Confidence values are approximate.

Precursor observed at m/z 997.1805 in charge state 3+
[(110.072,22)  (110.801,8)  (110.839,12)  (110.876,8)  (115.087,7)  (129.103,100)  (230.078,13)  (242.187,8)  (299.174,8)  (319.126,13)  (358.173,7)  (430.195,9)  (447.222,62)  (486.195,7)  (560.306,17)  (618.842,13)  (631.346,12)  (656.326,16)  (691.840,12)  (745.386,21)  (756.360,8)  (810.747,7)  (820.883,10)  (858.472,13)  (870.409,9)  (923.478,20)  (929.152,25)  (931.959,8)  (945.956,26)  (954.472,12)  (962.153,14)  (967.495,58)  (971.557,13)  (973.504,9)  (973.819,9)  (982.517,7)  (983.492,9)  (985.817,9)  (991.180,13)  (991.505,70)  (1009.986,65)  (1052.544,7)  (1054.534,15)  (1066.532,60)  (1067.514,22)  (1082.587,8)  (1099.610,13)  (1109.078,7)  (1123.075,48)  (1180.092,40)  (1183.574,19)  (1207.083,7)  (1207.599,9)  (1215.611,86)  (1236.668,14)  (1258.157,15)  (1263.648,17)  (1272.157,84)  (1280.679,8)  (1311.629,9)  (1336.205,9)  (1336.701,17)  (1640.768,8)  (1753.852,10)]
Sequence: AANNDIRDLAEQAEELHQLINALKNDA, probability 0.99
Matched intensity: 72%; Cleavages seen: 18 of 26; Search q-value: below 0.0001; Protein's organism: Nitratidesulfovibrio vulgaris
Matched peaks: y3 319.126, y4 447.222, y5 560.306, y6 631.346, y7 745.386, y8 858.472, y9 971.557, y10 1099.610, y11 1236.668, y11++ 618.842, b5 486.195, b8 870.409, b9 983.492, b10 1054.534, b11 1183.574, b12 1311.629, b12++ 656.326, b13++ 691.840, b14++ 756.360, b15 1640.768, b15++ 820.883, b16 1753.852, b17++ 945.956, b18++ 1009.986, b19++ 1066.532, b20++ 1123.075, b21++ 1180.092, b22++ 1215.611, b23++ 1272.157, b24++ 1336.205, y4-NH3 430.195, y10-NH3 1082.587, y20-H2O++ 1109.078, b22-NH3++ 1207.083, b23-NH3++ 1263.648, a2 115.087, parent-H2O+++ 991.180, parent-NH3+++ 991.505, int ND 230.078, int LK 242.187, int INA 299.174, int KND 358.173, immonium H 110.072, b24++ iso1 1336.701

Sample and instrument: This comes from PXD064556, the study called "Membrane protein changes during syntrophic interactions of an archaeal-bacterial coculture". Species in the dataset: Nitratidesulfovibrio vulgaris str. Hildenborough and Methanococcus maripaludis S2. Sample conditions: material: whole cells; medium: CCMA medium, anaerobic, 37 °C; time: stationary phase. Digestion: trypsin. MS2 spectra: HCD, acquired on Orbitrap Exploris 480.